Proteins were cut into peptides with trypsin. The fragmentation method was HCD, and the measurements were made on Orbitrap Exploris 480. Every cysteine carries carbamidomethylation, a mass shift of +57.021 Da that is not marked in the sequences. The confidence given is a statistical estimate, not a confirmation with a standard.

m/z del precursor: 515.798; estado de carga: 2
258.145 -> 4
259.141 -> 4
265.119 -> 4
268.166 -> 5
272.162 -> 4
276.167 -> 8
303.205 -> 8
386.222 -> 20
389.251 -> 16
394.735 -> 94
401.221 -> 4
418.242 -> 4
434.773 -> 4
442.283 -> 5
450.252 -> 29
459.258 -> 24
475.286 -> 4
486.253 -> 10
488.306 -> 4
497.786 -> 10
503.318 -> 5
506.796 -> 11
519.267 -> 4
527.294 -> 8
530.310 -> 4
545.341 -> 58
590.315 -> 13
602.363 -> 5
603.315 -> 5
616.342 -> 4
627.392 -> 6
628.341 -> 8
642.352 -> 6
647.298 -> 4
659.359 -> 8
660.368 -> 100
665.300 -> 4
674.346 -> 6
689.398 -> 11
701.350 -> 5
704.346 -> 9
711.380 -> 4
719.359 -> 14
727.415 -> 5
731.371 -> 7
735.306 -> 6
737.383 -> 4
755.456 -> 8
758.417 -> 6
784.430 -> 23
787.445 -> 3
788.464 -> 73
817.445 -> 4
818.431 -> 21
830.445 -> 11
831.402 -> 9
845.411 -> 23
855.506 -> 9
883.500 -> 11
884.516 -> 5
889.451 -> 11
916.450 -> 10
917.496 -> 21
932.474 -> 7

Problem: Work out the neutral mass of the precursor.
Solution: First m/z − 1.00728, then × 2: 1029.581 Da.

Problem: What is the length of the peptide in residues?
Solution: 9 residues in total.

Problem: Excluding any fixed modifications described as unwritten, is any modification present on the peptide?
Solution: None.

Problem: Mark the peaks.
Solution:
mz,ion
276.167,y2
389.251,y3
545.341,y5
660.368,y6
788.464,y7
394.735,y7²⁺
459.258,y8²⁺
486.253,b4
642.352,b6
259.141,y2-NH3
386.222,y7-NH3²⁺
450.252,y8-H2O²⁺
506.796,precursor-H2O²⁺
258.145,int(EK)

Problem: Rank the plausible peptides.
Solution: {"LEKDGVLTR": "99%"}
Another precursor seems to contribute: RVVGDTVGVK (2+), giving y3 303.205, y5 503.318, b5 527.294, b6 628.341, b7 727.415, b8 784.430, b9 883.500